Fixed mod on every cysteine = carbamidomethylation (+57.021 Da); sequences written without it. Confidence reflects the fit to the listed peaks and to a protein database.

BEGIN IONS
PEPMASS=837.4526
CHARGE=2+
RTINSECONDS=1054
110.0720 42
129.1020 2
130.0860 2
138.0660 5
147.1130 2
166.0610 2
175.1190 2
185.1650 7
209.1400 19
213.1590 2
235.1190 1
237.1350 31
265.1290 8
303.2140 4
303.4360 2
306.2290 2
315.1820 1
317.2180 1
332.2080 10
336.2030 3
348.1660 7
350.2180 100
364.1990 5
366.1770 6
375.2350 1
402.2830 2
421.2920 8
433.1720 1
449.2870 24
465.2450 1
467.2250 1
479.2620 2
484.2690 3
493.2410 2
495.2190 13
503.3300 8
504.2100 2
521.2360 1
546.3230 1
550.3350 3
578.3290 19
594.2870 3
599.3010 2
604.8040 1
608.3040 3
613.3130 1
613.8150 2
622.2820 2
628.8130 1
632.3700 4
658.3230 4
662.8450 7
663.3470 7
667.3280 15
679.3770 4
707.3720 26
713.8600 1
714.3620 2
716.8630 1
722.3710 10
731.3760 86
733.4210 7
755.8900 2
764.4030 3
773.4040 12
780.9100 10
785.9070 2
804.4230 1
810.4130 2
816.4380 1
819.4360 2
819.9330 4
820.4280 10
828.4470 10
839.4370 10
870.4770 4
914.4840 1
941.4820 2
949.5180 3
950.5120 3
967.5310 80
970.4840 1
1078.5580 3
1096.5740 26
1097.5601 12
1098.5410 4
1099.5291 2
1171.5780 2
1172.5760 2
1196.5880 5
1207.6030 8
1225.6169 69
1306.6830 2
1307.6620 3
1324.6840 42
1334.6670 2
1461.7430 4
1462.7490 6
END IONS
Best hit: LVHVEEPHTETVRK
Estimated confidence: 99%
Modifications: none
Chemical formula: C73H120N22O23
Calculated monoisotopic mass: 1672.8897 Da
Error: +0.6 ppm
Bond coverage: 13 of 13
Neutral mass: 1672.891 Da
Identified fragments:
mz,ion
147.11,y1
303.21,y2
402.28,y3
503.33,y4
632.37,y5
733.42,y6
870.48,y7
967.53,y8
484.27,y8++
1096.57,y9
1225.62,y10
613.31,y10++
1324.68,y11
662.85,y11++
1461.74,y12
731.38,y12++
780.91,y13++
213.16,b2
350.22,b3
449.29,b4
578.33,b5
707.37,b6
804.42,b7
941.48,b8
1171.58,b10
764.40,b13++
129.10,y1-H2O
130.09,y1-NH3
949.52,y8-H2O
950.51,y8-NH3
1078.56,y9-H2O
1207.60,y10-H2O
604.80,y10-NH3++
1306.68,y11-H2O
1307.66,y11-NH3
722.37,y12-H2O++
332.21,b3-H2O
755.89,b13-NH3++
185.17,a2
421.29,a4
550.34,a5
679.38,a6
828.45,parent-H2O++
209.14,int(VH-CO)
235.12,int(PH)
237.14,int(VH)
336.20,int(VHV)
348.17,int(HVE-H2O)
366.18,int(HVE)
465.25,int(VHVE)
495.22,int(HVEE)
110.07,imm(H)
613.82,y10++ M+1
663.35,y11++ M+1
1172.58,b10 M+1
1462.75,y12 M+1

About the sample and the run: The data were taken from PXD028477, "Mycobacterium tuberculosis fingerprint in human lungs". Organisms in this study: Homo sapiens and Mycobacterium tuberculosis H37Rv. EBC lyophilised; 35 µg protein in 5% SDS, TCEP/chloroacetamide, S-Trap trypsin digestion; nanoLC C18 50 cm, 60 min gradient, Q Exactive HF-X DDA top12 HCD; Mascot search against human and M. tuberculosis H37Rv. The sample: material: exhaled breath condensate; extract: total protein, trypsin digest. Proteins were proteolysed with trypsin. MS used: Q Exactive HF-X.